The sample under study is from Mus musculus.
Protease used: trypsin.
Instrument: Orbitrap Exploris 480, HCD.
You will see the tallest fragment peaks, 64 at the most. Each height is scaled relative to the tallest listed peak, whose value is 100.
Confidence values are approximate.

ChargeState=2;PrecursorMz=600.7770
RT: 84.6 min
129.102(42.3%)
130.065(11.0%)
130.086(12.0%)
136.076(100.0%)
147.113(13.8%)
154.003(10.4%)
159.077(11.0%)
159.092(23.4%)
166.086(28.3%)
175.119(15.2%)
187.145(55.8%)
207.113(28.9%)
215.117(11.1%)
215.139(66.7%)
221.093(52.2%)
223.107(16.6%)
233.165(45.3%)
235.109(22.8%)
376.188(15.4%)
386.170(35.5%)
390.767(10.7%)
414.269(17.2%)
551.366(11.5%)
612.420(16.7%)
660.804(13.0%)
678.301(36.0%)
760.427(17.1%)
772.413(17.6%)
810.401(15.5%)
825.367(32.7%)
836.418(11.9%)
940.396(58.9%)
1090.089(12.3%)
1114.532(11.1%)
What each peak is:
ion	m/z
y1 +R	175.12
y7	678.30
y8 +F	825.37
y9 +D	940.40
b3 +FLD	376.19
y2-NH3	215.12
a2	233.17
Top hit: FLDFSGNGMGR - fairly high
Modifications: none
Precursor mass error: +0.1 ppm
Intensity explained: 24%
Backbone bonds with an ion: 4 of 10
Taxon: Mus musculus